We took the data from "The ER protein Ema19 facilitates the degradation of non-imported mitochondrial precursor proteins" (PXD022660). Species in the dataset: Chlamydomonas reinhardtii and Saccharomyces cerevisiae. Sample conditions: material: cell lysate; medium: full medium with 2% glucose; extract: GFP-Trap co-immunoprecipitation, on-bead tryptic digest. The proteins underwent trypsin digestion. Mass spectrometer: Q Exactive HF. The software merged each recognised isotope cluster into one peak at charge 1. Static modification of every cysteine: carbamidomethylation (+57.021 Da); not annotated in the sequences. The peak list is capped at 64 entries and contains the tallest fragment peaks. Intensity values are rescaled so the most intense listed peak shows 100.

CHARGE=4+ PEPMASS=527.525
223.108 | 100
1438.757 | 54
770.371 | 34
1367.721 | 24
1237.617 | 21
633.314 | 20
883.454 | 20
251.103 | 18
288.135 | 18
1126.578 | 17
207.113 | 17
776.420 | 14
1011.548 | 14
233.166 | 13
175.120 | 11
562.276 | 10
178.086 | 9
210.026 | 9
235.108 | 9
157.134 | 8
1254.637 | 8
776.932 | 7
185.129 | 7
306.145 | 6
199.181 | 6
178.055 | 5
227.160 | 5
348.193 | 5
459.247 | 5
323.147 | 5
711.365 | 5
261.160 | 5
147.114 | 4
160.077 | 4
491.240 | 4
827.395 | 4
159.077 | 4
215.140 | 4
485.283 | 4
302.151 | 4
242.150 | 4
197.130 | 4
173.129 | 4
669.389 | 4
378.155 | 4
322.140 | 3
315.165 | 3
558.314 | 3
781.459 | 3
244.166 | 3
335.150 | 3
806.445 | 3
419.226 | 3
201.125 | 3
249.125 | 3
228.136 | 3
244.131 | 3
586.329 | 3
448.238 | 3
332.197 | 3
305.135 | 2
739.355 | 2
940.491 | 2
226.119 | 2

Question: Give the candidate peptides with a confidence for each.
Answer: SYASFIALQDKLHANLCR - 99%

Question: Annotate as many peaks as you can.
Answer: 223.108: a2; 1438.757: y12; 770.371: y6; 1367.721: y11; 1237.617: y10-17; 633.314: y5; 883.454: y7; 251.103: b2; 288.135: int. ASF-18; 1126.578: y9; 207.113: int. YA-28; 776.420: y13^2; 1011.548: y8; 233.166: int. FI-28; 175.120: y1; 562.276: y4; 235.108: int. YA; 157.134: int. IA-28; 1254.637: y10; 185.129: int. IA; 306.145: int. ASF; 348.193: int. SFI; 323.147: int. HAN; 711.365: y12-17^2; 261.160: int. FI; 159.077: int. AS; 242.150: int. LQ; 322.140: b3; 335.150: y2; 419.226: int. ASFI; 228.136: int. NL; 244.131: int. DK; 448.238: y3; 332.197: int. FIA